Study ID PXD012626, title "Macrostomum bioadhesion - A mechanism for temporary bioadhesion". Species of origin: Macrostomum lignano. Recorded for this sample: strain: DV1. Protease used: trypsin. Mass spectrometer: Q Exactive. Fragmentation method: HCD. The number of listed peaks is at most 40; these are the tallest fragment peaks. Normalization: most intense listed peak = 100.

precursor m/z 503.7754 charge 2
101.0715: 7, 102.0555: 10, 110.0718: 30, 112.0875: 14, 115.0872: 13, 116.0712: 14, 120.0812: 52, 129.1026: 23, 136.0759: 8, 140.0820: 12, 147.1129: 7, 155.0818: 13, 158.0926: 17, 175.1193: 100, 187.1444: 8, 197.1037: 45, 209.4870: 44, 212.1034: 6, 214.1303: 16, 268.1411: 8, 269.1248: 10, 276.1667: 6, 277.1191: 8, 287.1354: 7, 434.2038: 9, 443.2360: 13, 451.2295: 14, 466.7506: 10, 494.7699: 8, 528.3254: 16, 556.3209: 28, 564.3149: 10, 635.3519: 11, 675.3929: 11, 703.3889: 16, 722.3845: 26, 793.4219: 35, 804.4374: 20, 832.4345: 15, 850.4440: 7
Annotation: 102.0555 immonium E | 112.0875 immonium R-17 | 120.0812 immonium F | 158.0926 y1-17 | 175.1193 y1 | 197.1037 b2-17 | 214.1303 b2 | 268.1411 b3-17 | 277.1191 internal-FE | 287.1354 y2-17 | 434.2038 y3-17 | 443.2360 b5 | 451.2295 y3 | 466.7506 y8-17^2+ | 494.7699 parent-18^2+ | 528.3254 a6 | 556.3209 b6 | 564.3149 y4 | 635.3519 y5 | 675.3929 a7 | 703.3889 b7 | 722.3845 y6 | 793.4219 y7 | 804.4374 a8 | 832.4345 b8
Leading candidate: GRASAIFER
Probability correct: 0.99
PTMs: none | Calculated monoisotopic mass: 1005.5356 Da | Intensity explained: 71% | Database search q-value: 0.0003 | Residues the ladder does not order: G1-R2